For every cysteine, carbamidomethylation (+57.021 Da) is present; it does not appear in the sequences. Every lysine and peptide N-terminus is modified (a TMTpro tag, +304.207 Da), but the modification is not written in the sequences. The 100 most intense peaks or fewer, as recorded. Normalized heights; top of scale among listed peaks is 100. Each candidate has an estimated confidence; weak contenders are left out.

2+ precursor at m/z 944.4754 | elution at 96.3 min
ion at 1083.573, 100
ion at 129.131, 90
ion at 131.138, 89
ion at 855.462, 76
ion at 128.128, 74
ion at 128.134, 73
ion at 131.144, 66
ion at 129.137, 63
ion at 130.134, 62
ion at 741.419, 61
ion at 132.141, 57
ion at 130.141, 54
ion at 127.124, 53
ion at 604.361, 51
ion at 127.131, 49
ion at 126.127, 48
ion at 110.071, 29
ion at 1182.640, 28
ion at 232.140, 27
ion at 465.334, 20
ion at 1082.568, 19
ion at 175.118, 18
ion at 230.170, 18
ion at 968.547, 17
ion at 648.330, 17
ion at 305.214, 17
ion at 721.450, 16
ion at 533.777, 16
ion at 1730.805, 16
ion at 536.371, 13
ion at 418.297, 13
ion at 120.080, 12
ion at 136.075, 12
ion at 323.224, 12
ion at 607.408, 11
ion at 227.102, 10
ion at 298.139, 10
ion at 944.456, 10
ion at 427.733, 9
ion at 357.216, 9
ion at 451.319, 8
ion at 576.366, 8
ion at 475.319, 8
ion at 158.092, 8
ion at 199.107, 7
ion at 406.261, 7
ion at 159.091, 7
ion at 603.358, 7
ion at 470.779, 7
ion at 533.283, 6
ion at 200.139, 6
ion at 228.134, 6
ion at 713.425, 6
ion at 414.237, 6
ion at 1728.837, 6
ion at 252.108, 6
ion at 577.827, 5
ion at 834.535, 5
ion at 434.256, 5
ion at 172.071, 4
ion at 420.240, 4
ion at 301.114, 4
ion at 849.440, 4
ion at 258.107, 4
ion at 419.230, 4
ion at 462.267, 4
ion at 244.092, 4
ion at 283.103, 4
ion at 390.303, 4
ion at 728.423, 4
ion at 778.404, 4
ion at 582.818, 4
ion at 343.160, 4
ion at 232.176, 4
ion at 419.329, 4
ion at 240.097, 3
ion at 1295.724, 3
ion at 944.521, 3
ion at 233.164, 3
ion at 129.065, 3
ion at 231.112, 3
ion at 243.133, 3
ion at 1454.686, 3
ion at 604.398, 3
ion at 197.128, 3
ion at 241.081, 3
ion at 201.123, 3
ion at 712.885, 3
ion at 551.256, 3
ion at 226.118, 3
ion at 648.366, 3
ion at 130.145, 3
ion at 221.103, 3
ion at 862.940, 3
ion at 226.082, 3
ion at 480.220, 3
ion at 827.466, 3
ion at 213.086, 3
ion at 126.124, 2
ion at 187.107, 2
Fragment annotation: [(126.124, "reporter"), (126.127, "reporter"), (127.124, "reporter"), (127.131, "reporter"), (128.128, "reporter"), (128.134, "reporter"), (129.131, "reporter"), (129.137, "reporter"), (130.134, "reporter"), (130.141, "reporter"), (130.145, "reporter"), (131.138, "reporter"), (131.144, "reporter"), (132.141, "reporter"), (136.075, "imm(Y)"), (158.092, "y1-NH3"), (159.091, "imm(W)"), (175.118, "y1"), (232.140, "y2"), (305.214, "cleaved tag"), (406.261, "a1"), (434.256, "b1"), (648.330, "y6"), (778.404, "b4"), (849.440, "b5"), (1454.686, "y13")]
Best match: ETGWAYLDLSTN[+0.9840]GR (0.65)

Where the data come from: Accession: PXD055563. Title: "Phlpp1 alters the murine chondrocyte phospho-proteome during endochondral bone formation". Material from Mus musculus was analysed. Recorded for this sample: material: chondrocytes; extract: total protein (unenriched); fraction: 12. Protease for the digest: trypsin. Analysis was carried out on Orbitrap Fusion Lumos.